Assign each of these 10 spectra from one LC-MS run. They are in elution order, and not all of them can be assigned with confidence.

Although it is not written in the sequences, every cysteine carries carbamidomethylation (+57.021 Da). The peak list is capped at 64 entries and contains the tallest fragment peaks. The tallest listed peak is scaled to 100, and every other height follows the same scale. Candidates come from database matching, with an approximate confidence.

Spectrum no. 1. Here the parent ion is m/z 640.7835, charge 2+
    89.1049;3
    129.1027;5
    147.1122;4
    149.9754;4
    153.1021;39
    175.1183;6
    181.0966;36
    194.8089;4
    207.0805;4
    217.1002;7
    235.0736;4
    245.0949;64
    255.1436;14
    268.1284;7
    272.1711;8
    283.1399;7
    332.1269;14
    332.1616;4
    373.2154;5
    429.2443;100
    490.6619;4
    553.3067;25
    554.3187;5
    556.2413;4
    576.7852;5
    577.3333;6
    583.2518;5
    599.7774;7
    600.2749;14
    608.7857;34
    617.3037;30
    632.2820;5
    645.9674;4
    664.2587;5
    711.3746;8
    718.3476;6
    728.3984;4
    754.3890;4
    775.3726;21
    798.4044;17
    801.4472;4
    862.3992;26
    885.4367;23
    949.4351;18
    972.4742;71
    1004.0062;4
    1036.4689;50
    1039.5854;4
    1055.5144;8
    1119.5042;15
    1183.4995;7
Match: no confident match

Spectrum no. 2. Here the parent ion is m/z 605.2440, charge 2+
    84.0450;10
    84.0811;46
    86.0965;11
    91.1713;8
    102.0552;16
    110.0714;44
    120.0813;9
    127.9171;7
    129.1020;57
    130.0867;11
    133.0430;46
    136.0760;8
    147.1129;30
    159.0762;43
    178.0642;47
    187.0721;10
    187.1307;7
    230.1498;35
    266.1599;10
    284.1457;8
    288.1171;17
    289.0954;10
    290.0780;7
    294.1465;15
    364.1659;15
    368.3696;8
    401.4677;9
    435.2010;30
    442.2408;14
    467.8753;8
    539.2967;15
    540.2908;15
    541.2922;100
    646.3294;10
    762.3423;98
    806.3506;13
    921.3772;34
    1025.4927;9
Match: TGECPTEAGCK
Certainty: very likely
Explained intensity: 48%
Cleavages seen: 6 of 10
Ion assignments: E-H2O immonium (84.0450), K-NH3 immonium (84.0811), E immonium (102.0552), y1-H2O (129.1020), y1-NH3 (130.0867), C(cam) immonium (133.0430), y1 (147.1129), b2 (159.0762), b3 (288.1171), int. AGC (289.0954), y3 (364.1659), y4 (435.2010), y7 (762.3423)

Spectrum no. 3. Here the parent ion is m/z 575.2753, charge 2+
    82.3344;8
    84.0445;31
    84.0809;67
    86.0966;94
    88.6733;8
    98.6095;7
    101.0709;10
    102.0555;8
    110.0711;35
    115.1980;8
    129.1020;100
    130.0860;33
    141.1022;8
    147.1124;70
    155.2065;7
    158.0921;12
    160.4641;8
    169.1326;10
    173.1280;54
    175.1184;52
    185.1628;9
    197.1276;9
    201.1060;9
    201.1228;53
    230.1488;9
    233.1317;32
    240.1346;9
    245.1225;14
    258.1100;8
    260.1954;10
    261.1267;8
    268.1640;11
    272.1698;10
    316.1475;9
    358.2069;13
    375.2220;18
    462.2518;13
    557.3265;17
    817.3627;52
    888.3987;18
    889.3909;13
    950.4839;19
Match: unknown

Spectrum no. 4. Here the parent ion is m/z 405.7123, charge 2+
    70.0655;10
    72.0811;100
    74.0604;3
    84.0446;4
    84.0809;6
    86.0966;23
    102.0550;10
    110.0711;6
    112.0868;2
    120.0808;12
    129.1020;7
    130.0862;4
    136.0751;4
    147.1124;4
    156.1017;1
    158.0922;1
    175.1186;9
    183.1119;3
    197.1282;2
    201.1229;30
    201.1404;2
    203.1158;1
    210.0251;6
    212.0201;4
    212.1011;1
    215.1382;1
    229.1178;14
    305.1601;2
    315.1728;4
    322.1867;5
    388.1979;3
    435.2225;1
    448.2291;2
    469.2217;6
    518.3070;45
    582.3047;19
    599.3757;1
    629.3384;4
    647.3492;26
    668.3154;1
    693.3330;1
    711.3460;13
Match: no confident match

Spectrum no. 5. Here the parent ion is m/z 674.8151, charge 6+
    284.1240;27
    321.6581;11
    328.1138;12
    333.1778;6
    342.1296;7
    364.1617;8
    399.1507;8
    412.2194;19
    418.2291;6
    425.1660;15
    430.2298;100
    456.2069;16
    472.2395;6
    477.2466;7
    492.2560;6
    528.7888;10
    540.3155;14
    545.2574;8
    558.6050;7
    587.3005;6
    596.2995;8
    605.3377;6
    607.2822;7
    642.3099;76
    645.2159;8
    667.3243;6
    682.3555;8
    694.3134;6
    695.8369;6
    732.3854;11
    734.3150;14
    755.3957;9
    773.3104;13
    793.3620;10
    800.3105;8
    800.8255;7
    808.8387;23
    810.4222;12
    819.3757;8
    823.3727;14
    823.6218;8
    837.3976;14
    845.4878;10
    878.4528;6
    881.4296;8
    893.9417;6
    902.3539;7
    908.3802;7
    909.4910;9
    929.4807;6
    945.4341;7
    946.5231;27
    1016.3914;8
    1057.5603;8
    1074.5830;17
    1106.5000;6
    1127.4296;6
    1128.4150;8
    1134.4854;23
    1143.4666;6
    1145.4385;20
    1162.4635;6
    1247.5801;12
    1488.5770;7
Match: none found

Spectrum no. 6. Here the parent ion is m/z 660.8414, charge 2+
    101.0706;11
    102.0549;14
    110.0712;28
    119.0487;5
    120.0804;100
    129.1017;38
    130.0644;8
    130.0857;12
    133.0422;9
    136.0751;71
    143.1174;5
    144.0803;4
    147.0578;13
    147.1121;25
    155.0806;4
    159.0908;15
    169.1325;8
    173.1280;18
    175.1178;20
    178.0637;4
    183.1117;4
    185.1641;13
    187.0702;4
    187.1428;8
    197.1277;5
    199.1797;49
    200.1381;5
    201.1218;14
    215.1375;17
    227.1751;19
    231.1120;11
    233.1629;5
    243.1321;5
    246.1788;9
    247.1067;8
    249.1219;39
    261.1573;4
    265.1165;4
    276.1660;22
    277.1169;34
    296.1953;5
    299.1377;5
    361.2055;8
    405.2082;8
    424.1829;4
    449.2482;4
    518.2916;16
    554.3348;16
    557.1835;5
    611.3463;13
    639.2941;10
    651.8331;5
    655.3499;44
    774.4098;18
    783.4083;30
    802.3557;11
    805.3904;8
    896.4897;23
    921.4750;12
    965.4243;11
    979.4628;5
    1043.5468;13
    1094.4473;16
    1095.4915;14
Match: not identified

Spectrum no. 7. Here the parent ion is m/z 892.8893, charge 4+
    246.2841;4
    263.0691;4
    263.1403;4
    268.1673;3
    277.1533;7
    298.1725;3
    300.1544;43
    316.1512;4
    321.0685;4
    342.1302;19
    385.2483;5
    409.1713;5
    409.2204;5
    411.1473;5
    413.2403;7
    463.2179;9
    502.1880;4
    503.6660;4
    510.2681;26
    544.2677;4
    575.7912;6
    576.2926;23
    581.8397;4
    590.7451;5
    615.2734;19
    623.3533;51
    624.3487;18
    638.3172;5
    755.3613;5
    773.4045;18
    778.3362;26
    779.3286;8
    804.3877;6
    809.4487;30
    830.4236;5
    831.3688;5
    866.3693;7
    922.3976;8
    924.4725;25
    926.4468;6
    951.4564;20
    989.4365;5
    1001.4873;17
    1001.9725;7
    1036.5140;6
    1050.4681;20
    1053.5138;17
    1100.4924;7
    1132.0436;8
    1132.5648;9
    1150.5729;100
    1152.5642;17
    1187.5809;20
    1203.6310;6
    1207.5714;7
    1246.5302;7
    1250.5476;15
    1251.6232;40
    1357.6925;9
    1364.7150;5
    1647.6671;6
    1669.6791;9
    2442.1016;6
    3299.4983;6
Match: no reliable match

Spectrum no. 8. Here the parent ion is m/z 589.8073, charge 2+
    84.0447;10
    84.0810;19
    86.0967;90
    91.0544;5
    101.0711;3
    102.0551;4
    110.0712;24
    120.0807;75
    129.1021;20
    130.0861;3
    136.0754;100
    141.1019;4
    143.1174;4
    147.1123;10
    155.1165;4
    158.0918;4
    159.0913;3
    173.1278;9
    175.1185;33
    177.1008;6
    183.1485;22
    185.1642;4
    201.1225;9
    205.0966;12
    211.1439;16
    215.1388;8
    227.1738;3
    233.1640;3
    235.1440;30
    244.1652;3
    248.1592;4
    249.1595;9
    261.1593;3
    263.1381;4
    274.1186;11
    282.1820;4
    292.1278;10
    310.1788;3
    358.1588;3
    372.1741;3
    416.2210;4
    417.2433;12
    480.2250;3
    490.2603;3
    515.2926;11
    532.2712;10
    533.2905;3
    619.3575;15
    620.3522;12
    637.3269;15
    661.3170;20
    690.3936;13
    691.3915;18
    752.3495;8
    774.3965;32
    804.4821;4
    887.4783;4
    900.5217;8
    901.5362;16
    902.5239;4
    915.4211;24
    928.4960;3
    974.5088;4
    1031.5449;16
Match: FGSLLEDIER
Certainty: near certain
Explained intensity: 42%
Cleavages seen: 8 of 9
Protein's organism: Mytilus edulis
Ion assignments: E-H2O immonium (84.0447), L/I immonium (86.0967), E immonium (102.0551), F immonium (120.0807), y1-NH3 (158.0918), y1 (175.1185), a2 (177.1008), b2 (205.0966), b3-H2O (274.1186), b3 (292.1278), int. LED (358.1588), y3 (417.2433), y4 (532.2712), y5 (661.3170), y6 (774.3965), y7 (887.4783), y8 (974.5088), y9 (1031.5449)

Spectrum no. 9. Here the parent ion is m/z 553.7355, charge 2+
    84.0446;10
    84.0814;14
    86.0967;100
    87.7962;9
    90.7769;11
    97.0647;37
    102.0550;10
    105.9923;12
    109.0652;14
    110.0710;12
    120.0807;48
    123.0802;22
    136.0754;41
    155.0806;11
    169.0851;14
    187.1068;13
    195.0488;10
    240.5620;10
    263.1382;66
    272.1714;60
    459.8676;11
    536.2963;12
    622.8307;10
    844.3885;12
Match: no peptide assigned

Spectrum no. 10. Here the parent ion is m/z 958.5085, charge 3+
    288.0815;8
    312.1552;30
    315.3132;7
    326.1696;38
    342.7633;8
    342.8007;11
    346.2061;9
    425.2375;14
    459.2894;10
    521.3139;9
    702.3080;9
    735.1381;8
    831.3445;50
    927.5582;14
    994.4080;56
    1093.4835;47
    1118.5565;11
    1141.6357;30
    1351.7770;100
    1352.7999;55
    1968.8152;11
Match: unidentified

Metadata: Source species: Mytilus edulis. The study tests how isolated mitochondria of the blue mussel respond to acute hypoxia-reoxygenation stress (10 min anoxia then 15 min reoxygenation) compared with normoxic controls. Enriched mitochondrial phosphoproteins were analysed by label-free LC-MS/MS in five biological replicates per condition. Sample details: material: digestive gland mitochondria; extract: phosphoprotein enrichment; treatment: normoxic control. Protein cleavage by trypsin. Spectrometer: Q Exactive.